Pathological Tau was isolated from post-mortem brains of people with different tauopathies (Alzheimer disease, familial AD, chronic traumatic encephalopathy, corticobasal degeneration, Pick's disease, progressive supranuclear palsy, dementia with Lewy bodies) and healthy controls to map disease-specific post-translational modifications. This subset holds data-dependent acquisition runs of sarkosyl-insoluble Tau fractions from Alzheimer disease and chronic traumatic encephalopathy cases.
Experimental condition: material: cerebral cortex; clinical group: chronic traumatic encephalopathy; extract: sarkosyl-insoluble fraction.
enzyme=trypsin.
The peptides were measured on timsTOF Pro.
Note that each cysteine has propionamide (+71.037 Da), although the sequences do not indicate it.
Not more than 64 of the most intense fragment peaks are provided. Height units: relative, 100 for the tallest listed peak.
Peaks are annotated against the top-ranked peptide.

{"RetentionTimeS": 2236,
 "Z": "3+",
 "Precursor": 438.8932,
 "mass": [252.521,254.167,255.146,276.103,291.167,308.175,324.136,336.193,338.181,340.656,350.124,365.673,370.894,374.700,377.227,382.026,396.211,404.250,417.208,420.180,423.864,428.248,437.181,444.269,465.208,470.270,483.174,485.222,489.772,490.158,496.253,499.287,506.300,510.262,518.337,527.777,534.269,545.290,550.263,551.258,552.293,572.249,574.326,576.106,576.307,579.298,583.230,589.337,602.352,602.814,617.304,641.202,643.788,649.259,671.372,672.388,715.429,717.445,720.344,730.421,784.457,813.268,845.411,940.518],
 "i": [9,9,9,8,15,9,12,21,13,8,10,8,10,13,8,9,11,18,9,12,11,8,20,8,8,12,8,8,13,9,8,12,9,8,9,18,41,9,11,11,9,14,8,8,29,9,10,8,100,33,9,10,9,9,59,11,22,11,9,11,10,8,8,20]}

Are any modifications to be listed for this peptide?
No.

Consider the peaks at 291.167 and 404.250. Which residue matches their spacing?
The two peaks differ by 113.083; this matches leucine or isoleucine (L/I), residue mass 113.084.

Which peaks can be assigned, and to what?
y3 +GSK	291.167
y4 +L	404.250
y6 +PT	602.352
y7 +L	715.429
y9²⁺ +SH	470.270
y10²⁺ +D	527.777
y11²⁺ +P	576.307
int. SHL	338.181
int. PDSH	437.181
int. PDSHL	550.263

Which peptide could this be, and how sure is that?
YPDSHLPTLGSK - near certain, 99%

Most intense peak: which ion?
The ion observed at m/z 602.352 is y6. It represents the last 6 residues (PTLGSK), charge 1+.

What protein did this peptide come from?
Sickle tail protein homolog (KIAA1217, Q5T5P2), residues 458 to 469.

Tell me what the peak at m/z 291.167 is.
m/z 291.167 is y3: the last 3 residues (GSK), charge 1+.